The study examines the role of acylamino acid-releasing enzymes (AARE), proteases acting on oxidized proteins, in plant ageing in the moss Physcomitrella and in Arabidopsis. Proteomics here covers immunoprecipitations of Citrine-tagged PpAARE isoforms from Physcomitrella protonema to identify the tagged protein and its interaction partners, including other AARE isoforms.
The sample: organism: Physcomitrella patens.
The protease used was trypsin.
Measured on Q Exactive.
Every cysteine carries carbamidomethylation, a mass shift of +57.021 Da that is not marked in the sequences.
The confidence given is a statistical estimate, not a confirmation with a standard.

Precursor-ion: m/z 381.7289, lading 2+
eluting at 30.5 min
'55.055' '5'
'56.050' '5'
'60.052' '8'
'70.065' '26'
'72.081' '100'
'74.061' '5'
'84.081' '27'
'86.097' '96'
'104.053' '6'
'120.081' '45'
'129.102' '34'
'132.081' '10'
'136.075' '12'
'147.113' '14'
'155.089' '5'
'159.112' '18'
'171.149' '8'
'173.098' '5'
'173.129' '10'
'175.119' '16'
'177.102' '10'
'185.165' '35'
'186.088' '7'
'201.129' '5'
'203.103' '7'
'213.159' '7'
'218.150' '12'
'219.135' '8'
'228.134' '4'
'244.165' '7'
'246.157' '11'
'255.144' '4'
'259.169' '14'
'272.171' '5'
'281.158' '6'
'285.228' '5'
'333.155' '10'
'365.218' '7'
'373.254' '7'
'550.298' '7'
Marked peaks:
72.081  immonium V
84.081  immonium K-NH3
86.097  immonium L/I
120.081  immonium F
129.102  y1-H2O
147.113  y1
185.165  a2
186.088  internal NA
213.159  b2
218.150  y2
228.134  internal LN
333.155  internal NAF
365.218  y3
550.298  y5
Ranking: {"VLNAFAK": 0.95}
PTMs: none
Formula: C36H59N9O9
Calculated mass: 761.4436 Da
Mass error: -0.4 ppm
Explained intensity: 64%
Cleavages seen: 4 of 6
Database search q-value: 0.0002
Measured neutral mass: 761.443 Da
Order not shown by the fragments: V1-L2, N3-A4